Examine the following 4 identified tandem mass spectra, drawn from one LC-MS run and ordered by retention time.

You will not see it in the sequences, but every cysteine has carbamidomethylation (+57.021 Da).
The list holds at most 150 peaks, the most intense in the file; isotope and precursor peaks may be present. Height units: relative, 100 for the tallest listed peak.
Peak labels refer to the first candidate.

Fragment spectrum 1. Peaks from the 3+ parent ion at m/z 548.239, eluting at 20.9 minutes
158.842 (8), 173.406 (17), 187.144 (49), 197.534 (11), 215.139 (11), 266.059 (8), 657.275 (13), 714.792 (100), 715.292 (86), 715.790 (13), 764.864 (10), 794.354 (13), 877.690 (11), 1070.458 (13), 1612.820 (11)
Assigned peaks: y6 = 794.35; y8 +FE = 1070.46; y10²⁺ +NE = 657.28; y11²⁺ +D = 714.79; b2 +TI = 215.14; a2 = 187.14; y11²⁺ M+1 = 715.29; y11²⁺ M+2 = 715.79
Suggested sequence: TIDNEFESDECRK [0.90]
Calculated monoisotopic mass: 1641.6941 Da
Protein's organism: Ferrimicrobium acidiphilum

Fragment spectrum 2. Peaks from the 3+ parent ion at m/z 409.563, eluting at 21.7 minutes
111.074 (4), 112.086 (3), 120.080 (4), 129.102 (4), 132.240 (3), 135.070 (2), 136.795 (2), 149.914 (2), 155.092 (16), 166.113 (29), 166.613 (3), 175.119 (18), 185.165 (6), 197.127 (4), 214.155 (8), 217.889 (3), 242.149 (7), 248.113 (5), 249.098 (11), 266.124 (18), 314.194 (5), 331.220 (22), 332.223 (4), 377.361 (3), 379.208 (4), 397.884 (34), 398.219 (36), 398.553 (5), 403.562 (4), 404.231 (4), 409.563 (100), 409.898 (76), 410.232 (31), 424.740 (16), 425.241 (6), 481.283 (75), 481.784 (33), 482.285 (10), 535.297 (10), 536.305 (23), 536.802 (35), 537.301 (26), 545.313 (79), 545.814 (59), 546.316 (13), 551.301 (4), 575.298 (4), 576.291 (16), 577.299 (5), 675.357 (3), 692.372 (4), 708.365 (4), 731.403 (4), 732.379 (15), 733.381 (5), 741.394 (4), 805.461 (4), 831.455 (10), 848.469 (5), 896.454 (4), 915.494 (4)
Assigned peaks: y1 +R = 175.12; y2 +R = 331.22; y2²⁺ = 166.11; y5 +VFD = 692.37; y7 +VG = 848.47; y7²⁺ = 424.74; y8²⁺ +L = 481.28; y9²⁺ +Q = 545.31; b2 +HQ = 266.12; b3 +L = 379.21; b5 +VG = 535.30; b8 +VFD = 896.45; y2-NH3 = 314.19; y4-H2O = 575.30; y4-NH3 = 576.29; y5-NH3 = 675.36; y6-H2O = 731.40; y6-NH3 = 732.38; y7-NH3 = 831.46; y9-H2O²⁺ = 536.31; y9-NH3²⁺ = 536.80; b2-H2O = 248.11; b2-NH3 = 249.10; precursor-H2O³⁺ = 403.56; precursor³⁺ = 409.56; QL-CO internal = 214.16; QL internal = 242.15; immonium R-NH3 = 112.09; immonium F = 120.08; y2²⁺ M+1 = 166.61; y2 M+1 = 332.22; precursor³⁺ M+1 = 409.90; precursor³⁺ M+2 = 410.23; y7²⁺ M+1 = 425.24; y8²⁺ M+1 = 481.78; y8²⁺ M+2 = 482.29; y9-NH3²⁺ M+1 = 537.30; y9²⁺ M+1 = 545.81; y9²⁺ M+2 = 546.32; y4-NH3 M+1 = 577.30; y6-NH3 M+1 = 733.38
Suggested sequence: HQLVGVFDRR [0.99]
Calculated monoisotopic mass: 1225.6680 Da
Protein's organism: Ferrimicrobium acidiphilum

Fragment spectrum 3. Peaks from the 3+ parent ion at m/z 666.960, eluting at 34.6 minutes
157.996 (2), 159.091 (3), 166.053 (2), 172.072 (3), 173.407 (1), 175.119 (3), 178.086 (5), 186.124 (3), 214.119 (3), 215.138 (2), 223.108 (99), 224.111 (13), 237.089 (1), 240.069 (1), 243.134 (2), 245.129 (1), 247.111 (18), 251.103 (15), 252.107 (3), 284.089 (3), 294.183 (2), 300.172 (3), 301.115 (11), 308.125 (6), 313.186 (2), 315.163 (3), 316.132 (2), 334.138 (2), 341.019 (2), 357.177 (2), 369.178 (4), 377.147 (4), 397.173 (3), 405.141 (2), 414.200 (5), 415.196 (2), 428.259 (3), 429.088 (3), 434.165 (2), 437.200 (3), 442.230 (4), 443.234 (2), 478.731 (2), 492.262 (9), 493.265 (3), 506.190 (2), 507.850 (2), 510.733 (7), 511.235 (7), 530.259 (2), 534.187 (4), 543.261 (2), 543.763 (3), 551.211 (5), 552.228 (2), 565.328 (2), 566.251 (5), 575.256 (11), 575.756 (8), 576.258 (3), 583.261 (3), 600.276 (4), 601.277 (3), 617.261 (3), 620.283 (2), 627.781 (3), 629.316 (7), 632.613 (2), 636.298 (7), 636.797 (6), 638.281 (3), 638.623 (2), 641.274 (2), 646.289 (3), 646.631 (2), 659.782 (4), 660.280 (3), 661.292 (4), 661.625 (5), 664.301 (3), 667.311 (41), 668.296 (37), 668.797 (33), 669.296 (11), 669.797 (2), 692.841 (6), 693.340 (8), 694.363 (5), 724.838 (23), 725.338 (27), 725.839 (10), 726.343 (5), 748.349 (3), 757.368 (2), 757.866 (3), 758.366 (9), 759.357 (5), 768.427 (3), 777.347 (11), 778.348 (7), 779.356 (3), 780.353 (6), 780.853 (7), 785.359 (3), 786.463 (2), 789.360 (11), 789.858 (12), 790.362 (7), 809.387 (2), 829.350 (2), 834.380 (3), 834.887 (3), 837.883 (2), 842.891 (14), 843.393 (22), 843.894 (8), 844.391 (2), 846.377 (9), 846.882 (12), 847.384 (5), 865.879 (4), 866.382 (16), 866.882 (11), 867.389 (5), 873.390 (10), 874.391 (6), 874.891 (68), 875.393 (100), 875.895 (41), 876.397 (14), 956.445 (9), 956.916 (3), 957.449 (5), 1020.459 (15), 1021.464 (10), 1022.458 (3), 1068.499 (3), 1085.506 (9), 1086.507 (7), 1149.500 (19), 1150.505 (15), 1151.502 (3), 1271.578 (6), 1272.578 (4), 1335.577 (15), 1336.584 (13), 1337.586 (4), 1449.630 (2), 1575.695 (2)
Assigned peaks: y1 +R = 175.12; y4 +GLM(+15.99) = 492.26; y5 +H = 629.32; y5²⁺ = 315.16; y6 +E = 758.37; y7 +D = 873.39; y7²⁺ = 437.20; y8 +F = 1020.46; y8²⁺ = 510.73; y9 +E = 1149.50; y9²⁺ = 575.26; y10 +W = 1335.58; y11²⁺ +L = 724.84; y12²⁺ +E = 789.36; y13²⁺ +N = 846.38; y14²⁺ +G = 874.89; b2 +SY = 251.10; b3 +G = 308.13; b5 +NE = 551.21; b6 +L = 664.30; y6-CH4SO = 694.36; y7-CH4SO = 809.39; y8-CH4SO²⁺ = 478.73; y9-CH4SO = 1085.51; y9-H2O²⁺ = 566.25; y10-CH4SO = 1271.58; y10-NH3²⁺ = 659.78; y11-CH4SO²⁺ = 692.84; y12-H2O²⁺ = 780.35; y12-NH3²⁺ = 780.85; y14-CH4SO²⁺ = 842.89; y14-H2O²⁺ = 865.88; y14-NH3²⁺ = 866.38; b4-NH3 = 405.14; b5-NH3 = 534.19; b6-H2O = 646.29; a2 = 223.11; a6 = 636.30; precursor-NH3³⁺ = 661.29; GN internal = 172.07; EL-CO internal = 215.14; EL internal = 243.13; LW internal = 300.17; GNE internal = 301.12; WE internal = 316.13; NEL internal = 357.18; GNEL internal = 414.20; NELW internal = 543.26; immonium W = 159.09; a2 M+1 = 224.11; b2 M+1 = 252.11; y4 M+1 = 493.27; y8²⁺ M+1 = 511.24; y9²⁺ M+1 = 575.76; y9²⁺ M+2 = 576.26; y10-NH3²⁺ M+1 = 660.28; precursor-NH3³⁺ M+1 = 661.63; y11-CH4SO²⁺ M+1 = 693.34; y11²⁺ M+1 = 725.34; y11²⁺ M+2 = 725.84; y11²⁺ M+3 = 726.34; y12²⁺ M+1 = 789.86; y12²⁺ M+2 = 790.36; y14-CH4SO²⁺ M+1 = 843.39; y14-CH4SO²⁺ M+2 = 843.89; y14-CH4SO²⁺ M+3 = 844.39; y13²⁺ M+1 = 846.88; y13²⁺ M+2 = 847.38; y14-NH3²⁺ M+1 = 866.88; y14-NH3²⁺ M+2 = 867.39; y7 M+1 = 874.39; y14²⁺ M+1 = 875.39; y14²⁺ M+2 = 875.90; y14²⁺ M+3 = 876.40; y8 M+1 = 1021.46; y8 M+2 = 1022.46; y9-CH4SO M+1 = 1086.51; y9 M+1 = 1150.51; y9 M+2 = 1151.50; y10-CH4SO M+1 = 1272.58; y10 M+1 = 1336.58; y10 M+2 = 1337.59
Suggested sequence: SYGNELWEFDEHGLM(+15.99)R [0.99]
Calculated monoisotopic mass: 1997.8578 Da
Protein's organism: Ferrimicrobium acidiphilum

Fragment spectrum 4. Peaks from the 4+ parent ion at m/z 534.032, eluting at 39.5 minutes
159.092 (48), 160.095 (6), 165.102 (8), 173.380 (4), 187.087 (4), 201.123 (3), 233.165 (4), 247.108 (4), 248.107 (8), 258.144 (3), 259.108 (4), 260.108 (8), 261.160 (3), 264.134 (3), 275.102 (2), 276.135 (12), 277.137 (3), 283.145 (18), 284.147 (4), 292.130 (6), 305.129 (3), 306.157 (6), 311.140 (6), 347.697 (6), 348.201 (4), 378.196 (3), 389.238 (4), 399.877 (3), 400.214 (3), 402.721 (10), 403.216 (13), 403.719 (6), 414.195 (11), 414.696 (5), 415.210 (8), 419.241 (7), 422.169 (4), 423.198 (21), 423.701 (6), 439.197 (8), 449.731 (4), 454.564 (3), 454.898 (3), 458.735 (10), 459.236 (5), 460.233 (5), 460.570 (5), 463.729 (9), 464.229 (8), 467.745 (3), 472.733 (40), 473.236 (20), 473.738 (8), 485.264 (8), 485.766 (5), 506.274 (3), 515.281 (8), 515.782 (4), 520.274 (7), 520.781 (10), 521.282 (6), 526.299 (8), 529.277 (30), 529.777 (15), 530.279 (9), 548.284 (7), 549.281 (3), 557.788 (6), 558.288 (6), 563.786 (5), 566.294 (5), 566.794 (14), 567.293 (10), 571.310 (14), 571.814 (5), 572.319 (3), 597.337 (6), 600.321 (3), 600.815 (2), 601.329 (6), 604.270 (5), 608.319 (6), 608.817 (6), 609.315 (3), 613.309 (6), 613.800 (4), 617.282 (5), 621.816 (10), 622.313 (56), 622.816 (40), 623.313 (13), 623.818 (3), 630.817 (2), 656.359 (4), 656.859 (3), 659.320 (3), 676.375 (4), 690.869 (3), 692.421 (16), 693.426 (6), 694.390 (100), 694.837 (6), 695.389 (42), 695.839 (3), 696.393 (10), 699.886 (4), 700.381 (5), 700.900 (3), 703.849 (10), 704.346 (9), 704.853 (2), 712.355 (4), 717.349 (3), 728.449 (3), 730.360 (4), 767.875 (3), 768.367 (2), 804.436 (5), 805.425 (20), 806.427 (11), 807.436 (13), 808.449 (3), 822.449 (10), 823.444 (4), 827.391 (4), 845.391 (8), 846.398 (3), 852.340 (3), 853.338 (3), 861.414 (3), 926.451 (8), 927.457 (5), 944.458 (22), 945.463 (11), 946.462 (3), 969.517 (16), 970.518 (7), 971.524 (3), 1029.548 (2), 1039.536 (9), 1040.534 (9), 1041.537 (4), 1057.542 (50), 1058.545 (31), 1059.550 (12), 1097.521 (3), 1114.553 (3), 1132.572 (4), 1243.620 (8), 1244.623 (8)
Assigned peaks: y6 = 692.42; y8 +NY = 969.52; y8²⁺ = 485.26; y9²⁺ +A = 520.78; y10²⁺ +T = 571.31; y12²⁺ +GL = 656.36; y13²⁺ +S = 699.89; y13-H2O²⁺ = 690.87; b6-H2O = 604.27; b7-H2O = 717.35; b9-H2O = 861.41; y8²⁺ M+1 = 485.77; y9²⁺ M+1 = 521.28; y10²⁺ M+1 = 571.81; y10²⁺ M+2 = 572.32; y12²⁺ M+1 = 656.86; y6 M+1 = 693.43; y8 M+1 = 970.52; y8 M+2 = 971.52
Suggested sequence: QTFSSALSGLTANYPHLVAR [0.90]
Calculated monoisotopic mass: 2132.1015 Da
Protein's organism: Ferrimicrobium acidiphilum

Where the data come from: Organism of origin: Ferrimicrobium acidiphilum DSM 19497. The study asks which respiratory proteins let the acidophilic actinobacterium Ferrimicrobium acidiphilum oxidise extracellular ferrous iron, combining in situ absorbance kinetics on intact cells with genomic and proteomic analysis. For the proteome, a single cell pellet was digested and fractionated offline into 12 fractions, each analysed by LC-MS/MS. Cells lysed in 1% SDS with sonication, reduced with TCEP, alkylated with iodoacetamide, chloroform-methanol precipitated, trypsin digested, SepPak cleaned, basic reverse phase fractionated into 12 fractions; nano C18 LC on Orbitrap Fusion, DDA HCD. Protein cleavage by trypsin. Measured on Orbitrap Fusion (HCD).